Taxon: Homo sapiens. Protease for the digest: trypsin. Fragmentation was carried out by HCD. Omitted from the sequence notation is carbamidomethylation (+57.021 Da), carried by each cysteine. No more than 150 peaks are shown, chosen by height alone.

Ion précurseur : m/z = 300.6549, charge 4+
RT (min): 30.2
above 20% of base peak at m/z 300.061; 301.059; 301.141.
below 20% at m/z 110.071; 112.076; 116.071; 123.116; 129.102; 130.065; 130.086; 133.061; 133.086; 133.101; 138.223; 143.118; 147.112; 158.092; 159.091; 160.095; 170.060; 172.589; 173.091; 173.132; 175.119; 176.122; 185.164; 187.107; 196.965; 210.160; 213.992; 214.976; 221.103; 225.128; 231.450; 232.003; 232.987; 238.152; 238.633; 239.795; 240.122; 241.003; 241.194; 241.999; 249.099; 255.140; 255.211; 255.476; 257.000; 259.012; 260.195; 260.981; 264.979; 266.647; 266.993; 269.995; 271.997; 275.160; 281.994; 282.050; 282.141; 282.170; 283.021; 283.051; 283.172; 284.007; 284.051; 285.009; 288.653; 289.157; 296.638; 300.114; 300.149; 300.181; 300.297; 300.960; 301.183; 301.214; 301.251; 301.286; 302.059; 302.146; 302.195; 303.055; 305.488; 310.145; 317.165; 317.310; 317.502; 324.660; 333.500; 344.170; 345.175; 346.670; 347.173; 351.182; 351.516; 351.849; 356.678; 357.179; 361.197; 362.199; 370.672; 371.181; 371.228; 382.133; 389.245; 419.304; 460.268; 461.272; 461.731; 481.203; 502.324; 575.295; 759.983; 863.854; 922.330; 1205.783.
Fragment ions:
mz,ion
175.119,y1
361.197,y2
460.268,y3
575.295,y4
356.678,y5^2
370.672,b6^2
158.092,y1-NH3
344.170,y2-NH3
172.589,y2-NH3^2
461.731,y7-H2O^2
382.133,int. EHD
481.203,int. VEHD
110.071,imm(H)
159.091,imm(W)
160.095,imm(W) iso1
173.091,y2-NH3^2 iso1
176.122,y1 iso1
362.199,y2 iso1
461.272,y3 iso1
Best candidate: MKVEHDVWR
Confidence: 99%
Formula: C53H82N16O14S
Monoisotopic mass: 1198.5917 Da
Precursor error: -1.0 ppm
Matched intensity: 13%
Backbone bonds with an ion: 5 of 8
Neutral mass: 1198.590 Da
Order not fixed by the main ion series: M1-E4